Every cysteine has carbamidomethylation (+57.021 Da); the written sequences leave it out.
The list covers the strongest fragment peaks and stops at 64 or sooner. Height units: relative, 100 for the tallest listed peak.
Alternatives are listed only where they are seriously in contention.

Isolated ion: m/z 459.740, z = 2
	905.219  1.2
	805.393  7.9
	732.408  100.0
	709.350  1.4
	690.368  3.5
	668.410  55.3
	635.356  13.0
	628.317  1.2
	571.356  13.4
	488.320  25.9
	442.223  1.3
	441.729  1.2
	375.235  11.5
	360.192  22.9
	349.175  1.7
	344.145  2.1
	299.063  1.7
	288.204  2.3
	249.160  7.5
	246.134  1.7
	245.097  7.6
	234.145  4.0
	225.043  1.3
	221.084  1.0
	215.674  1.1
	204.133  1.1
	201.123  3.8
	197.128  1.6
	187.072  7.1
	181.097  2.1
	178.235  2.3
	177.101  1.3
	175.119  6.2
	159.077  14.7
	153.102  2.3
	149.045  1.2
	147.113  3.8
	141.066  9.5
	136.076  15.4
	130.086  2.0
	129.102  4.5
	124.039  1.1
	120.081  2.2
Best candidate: GEPM[Oxidation]ISIR
Match probability: 99%
Modified residues: oxidation on M4 | Formula: C38H67N11O13S | Calculated mass: 917.4641 Da | Intensity explained: 70% | Observed mass: 917.465 Da | Order taken from the database: G1-E2
Explained peaks: y6 = 732.408, y6-64 = 668.410, y4 = 488.320, a2 = 159.077, y5-64 = 571.356, y5 = 635.356, y3 = 375.235, PM[Oxidation] internal = 245.097, b2 = 187.072, y1 = 175.119, IS internal = 201.123, y2 = 288.204

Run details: The study covers Spodoptera frugiperda and Trichoplusia ni. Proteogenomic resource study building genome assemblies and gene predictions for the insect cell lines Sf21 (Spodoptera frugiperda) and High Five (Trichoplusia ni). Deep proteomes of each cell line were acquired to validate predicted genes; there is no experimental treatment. Conditions of this sample: strain: High Five; material: cells; extract: tryptic peptides, high pH reversed-phase prefractionated; method: MaxQuant Andromeda peak list, HCD FTMS. The sample was digested using trypsin. Where isotope peaks gave a fragment's charge, it was converted to its singly charged m/z.